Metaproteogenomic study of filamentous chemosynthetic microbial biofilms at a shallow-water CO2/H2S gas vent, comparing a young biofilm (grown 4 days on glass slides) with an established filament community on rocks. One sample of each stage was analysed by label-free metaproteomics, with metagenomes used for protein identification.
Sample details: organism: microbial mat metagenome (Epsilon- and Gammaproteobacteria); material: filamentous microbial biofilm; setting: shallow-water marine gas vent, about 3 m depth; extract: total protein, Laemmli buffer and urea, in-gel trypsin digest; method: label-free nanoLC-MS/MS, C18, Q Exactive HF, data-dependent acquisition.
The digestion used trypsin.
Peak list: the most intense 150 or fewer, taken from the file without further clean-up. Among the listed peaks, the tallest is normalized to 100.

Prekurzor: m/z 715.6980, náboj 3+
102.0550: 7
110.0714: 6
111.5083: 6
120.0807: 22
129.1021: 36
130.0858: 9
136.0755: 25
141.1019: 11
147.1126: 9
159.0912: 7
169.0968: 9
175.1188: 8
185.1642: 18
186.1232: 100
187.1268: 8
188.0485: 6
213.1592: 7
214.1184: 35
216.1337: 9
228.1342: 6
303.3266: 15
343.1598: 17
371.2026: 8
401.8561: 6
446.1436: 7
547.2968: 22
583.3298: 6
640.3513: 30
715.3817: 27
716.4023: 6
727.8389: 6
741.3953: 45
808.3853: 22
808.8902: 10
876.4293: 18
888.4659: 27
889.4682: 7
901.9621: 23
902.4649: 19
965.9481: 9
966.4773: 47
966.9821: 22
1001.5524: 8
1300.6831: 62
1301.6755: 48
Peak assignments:
y1: 175.1188
y5: 583.3298
y6: 640.3513
y7: 741.3953
y7 2+: 371.2026
y8: 888.4659
y9: 1001.5524
y12: 1300.6831
y17 2+: 901.9621
y18 2+: 966.4773
b2: 214.1184
b3: 343.1598
a2: 186.1232
internal PA-CO: 141.1019
internal PA: 169.0968
internal SK: 216.1337
E immonium: 102.0550
H immonium: 110.0714
F immonium: 120.0807
a2 13C: 187.1268
y8 13C: 889.4682
y17 2+ 13C: 902.4649
y18 2+ 13C: 966.9821
y12 13C: 1301.6755
Ranked matches:
#1 NVETADSKPAMLFTGSIHAR [0.90]
Modified residues: none
Error: +1.7 ppm
Share of listed intensity explained: 68%
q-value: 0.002